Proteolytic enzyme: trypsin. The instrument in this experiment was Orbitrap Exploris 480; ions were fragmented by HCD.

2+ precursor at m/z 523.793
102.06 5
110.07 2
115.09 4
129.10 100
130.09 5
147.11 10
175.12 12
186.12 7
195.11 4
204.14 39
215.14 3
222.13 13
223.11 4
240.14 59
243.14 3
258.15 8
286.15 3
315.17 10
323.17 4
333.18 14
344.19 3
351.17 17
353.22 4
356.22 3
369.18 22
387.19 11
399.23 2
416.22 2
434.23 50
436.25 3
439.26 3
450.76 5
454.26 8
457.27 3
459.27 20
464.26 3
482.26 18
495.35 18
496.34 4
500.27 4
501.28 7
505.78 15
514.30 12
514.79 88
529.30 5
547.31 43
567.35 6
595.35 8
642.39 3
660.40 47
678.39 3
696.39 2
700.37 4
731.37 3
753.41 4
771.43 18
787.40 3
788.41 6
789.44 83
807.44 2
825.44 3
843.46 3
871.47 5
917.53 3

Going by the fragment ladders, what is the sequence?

The neutral mass calculated from the precursor m/z 523.793 and charge 2+ is 1045.571 Da.

Reading from the C-terminal end, the y series starts at water plus a proton (19.018):
y1 147.11: +128.09 = K
y2 204.14: +57.03 = G
y3 333.18: +129.04 = E
y4 434.23: +101.05 = T
y5 547.31: +113.08 = L/I
y6 660.40: +113.09 = L/I
y7 789.44: +129.04 = E
y8 917.53: +128.09 = K
Delta (MH+ - last y): 129.05 = E

With a proton (1.007) as the starting point, the b ladder from the N-terminus reads:
b2 258.15: +257.14 = a gap (could be E + K, or R + T, in either order)
b3 387.19: +129.04 = E
b4 500.27: +113.08 = L/I

The spectrum is assigned to EKELLTEGK, calculated mass 1045.566 Da. The masses do not tell L from I, so that choice is not read from the ladders.

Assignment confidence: confident, 99%
Ion assignments: y1 147.11; y2 204.14; y3 333.18; y4 434.23; y5 547.31; y6 660.40; y7 789.44; y8 917.53; y8^2+ 459.27; b2 258.15; b3 387.19; b4 500.27; y1-H2O 129.10; y1-NH3 130.09; y2-H2O 186.12; y3-H2O 315.17; y5-H2O 529.30; y6-H2O 642.39; y7-H2O 771.43; y8-NH3^2+ 450.76; b2-H2O 240.14; b3-H2O 369.18; b4-H2O 482.26; b5-H2O 595.35; b6-H2O 696.39; b7-H2O 825.44; a1 102.06; precursor-H2O^2+ 514.79; internal-LT 215.14; internal-EL 243.14; internal-LTE 344.19